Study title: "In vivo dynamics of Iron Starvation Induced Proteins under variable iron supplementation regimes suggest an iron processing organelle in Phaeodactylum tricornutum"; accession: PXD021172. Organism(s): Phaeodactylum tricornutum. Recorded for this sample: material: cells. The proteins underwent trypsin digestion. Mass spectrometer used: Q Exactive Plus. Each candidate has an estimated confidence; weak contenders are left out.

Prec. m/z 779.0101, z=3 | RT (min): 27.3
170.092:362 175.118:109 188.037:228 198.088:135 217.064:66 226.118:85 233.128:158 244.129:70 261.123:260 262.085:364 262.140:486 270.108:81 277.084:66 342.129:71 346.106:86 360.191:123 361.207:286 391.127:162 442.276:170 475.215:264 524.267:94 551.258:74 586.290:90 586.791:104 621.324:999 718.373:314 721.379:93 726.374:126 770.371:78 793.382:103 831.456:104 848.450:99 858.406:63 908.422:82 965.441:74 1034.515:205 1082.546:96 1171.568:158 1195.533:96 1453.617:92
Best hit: (cam)-GM(ox)EETEGTNAAHGEAGVPYVDK [fairly high, 85%]
PTMs: carbamidomethylation on the N-terminus and oxidation on M2 | Formula: C96H147N27O39S | Mass error: +0.6 ppm | Bond coverage: 11 of 21 | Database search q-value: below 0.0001 | Source protein: Transketolase (PTTT1_LOCUS46362, A0A8J9SVE5) | Taxon: Phaeodactylum tricornutum | Precursor neutral mass: 2334.008 Da | Order not fixed by the main ion series: G1-M2, T5-E6, G7-A11, G13-E14, A15-V17, D21-K22
Interpreted peaks: y2 = 262.14 | y3 = 361.21 | y4 = 524.27 | y5 = 621.32 | y8 = 848.45 | y10 = 1034.52 | y11 = 1171.57 | y11++ = 586.29 | y16++ = 793.38 | y18++ = 908.42 | b2 = 262.09 | b3 = 391.13 | y2-H2O = 244.13 | b2-CH4SO = 198.09 | int. PY-CO = 233.13 | int. PY = 261.12 | int. M(ox)E = 277.08 | int. VPY = 360.19 | int. PYVD = 475.22 | y11++ M+1 = 586.79